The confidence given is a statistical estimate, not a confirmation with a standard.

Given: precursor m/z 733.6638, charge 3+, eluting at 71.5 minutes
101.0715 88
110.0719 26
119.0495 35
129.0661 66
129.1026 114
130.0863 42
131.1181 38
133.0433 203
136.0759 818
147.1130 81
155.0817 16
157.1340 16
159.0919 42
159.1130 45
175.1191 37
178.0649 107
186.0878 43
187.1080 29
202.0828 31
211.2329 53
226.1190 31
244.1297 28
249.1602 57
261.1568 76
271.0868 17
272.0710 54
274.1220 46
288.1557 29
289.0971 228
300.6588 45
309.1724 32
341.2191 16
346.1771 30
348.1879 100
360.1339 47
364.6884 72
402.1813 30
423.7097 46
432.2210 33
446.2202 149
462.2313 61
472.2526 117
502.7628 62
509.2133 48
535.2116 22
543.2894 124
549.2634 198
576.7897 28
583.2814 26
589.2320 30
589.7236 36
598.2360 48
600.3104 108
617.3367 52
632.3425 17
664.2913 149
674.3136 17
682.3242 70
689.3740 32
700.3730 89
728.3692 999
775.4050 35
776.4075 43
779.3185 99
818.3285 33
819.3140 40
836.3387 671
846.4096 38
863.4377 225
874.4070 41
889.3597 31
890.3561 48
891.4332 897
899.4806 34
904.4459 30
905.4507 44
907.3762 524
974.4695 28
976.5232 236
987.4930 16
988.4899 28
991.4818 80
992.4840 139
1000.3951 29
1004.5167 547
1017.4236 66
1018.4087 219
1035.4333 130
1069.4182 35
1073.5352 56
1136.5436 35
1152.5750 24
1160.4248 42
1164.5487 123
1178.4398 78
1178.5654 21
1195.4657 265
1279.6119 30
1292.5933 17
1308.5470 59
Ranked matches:
1. RLSDAGQYLC[+57.0215]QAGDDSNSNK - high
Modified residues: carbamidomethylation on C10
Theoretical neutral mass: 2197.9658 Da
Mass error: +1.7 ppm
Taxon: Homo sapiens
What each peak is: b7 at 728.3692 | b8 at 891.4332 | Y immonium at 136.0759 | y8 at 836.3387 | b9 at 1004.5167 | y9 at 907.3762 | y11 at 1195.4657 | a9 at 976.5232 | internal C[+57.0215]Q at 289.0971 | a8 at 863.4377 | y10-NH3 at 1018.4087 | C(cam) immonium at 133.0433 | y5 at 549.2634 | y6 at 664.2913 | b8++ at 446.2202 | y10 at 1035.4333 | b5 at 543.2894 | b10 at 1164.5487 | b4 at 472.2526 | y1-H2O at 129.1026 | b6 at 600.3104 | y3 at 348.1879 | y7 at 779.3185 | a7 at 700.3730 | Q immonium at 101.0715 | y1 at 147.1130 | y11-NH3 at 1178.4398 | y2 at 261.1568 | b7++ at 364.6884 | b12++ at 682.3242 | y10-H2O at 1017.4236 | internal AG at 129.0661 | b9++ at 502.7628 | y4 at 462.2313 | y12 at 1308.5470 | y10-H2O++ at 509.2133 | y9-NH3 at 890.3561 | y11++ at 598.2360 | internal C[+57.0215]QA at 360.1339 | internal LC[+57.0215] at 274.1220 | b6++ at 300.6588 | internal GQ at 186.0878 | y1-NH3 at 130.0863 | b8-NH3 at 874.4070 | y8-NH3 at 819.3140 | y11-NH3++ at 589.7236 | y8-H2O at 818.3285 | y9-H2O at 889.3597 | internal SN at 202.0828 | y11-H2O++ at 589.2320 | internal LC[+57.0215]Q at 402.1813 | y2-NH3 at 244.1297 | b6-NH3 at 583.2814 | b9-NH3 at 987.4930
Apparently also in the isolation window: SVTWSESGQGVTAR/2 at m/z 732.86, with y1 at 175.1191 | b2 at 187.1080 | b3 at 288.1557 | y8 at 775.4050 | y9 at 904.4459 | y10 at 991.4818

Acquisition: Taxonomy: Homo sapiens. Fragmentation was carried out by HCD.